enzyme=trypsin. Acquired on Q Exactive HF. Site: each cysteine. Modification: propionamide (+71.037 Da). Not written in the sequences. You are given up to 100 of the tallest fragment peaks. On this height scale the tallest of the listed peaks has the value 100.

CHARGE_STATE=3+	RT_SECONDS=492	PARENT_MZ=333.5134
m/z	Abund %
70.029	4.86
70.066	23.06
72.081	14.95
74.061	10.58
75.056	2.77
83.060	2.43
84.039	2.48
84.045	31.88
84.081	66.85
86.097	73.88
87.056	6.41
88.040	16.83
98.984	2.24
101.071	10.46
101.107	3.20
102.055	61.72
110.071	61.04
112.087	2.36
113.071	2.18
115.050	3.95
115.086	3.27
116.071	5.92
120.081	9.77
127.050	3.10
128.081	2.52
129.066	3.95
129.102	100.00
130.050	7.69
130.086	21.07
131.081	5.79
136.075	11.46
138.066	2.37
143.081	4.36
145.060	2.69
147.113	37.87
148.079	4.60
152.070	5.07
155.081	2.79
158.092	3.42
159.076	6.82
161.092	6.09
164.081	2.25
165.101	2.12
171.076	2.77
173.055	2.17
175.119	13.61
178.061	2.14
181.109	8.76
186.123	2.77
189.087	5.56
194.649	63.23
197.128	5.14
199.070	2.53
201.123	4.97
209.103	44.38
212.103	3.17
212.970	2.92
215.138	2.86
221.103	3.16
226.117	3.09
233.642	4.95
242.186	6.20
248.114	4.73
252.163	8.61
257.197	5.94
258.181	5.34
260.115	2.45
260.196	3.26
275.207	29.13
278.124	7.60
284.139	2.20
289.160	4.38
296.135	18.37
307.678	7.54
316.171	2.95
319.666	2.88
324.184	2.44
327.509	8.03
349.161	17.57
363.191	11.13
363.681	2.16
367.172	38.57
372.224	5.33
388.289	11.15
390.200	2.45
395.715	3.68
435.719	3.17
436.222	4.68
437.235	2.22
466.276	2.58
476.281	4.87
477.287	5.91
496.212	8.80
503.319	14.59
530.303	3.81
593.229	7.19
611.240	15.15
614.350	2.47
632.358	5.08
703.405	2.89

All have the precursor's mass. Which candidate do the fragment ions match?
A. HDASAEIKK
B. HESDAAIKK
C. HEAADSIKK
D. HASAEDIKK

D

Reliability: 99%
Marked peaks: {"147.113": "y1+", "74.061": "y1++", "275.207": "y2+", "388.289": "y3+", "194.649": "y3++", "503.319": "y4+", "252.163": "y4++", "632.358": "y5+", "395.715": "y7++", "209.103": "b2+", "296.135": "b3+", "367.172": "b4+", "496.212": "b5+", "611.240": "b6+", "129.102": "y1-H2O+", "130.086": "y1-NH3+", "257.197": "y2-H2O+", "258.181": "y2-NH3+", "614.350": "y5-H2O+", "307.678": "y5-H2O++", "278.124": "b3-H2O+", "349.161": "b4-H2O+", "593.229": "b6-H2O+", "181.109": "a2+", "327.509": "precursor-H2O+++", "131.081": "internal AS-CO", "159.076": "internal AS", "242.186": "internal IK", "84.045": "immonium E-H2O", "84.081": "immonium K-NH3", "86.097": "immonium L/I", "88.040": "immonium D", "101.107": "immonium K", "102.055": "immonium E", "110.071": "immonium H"}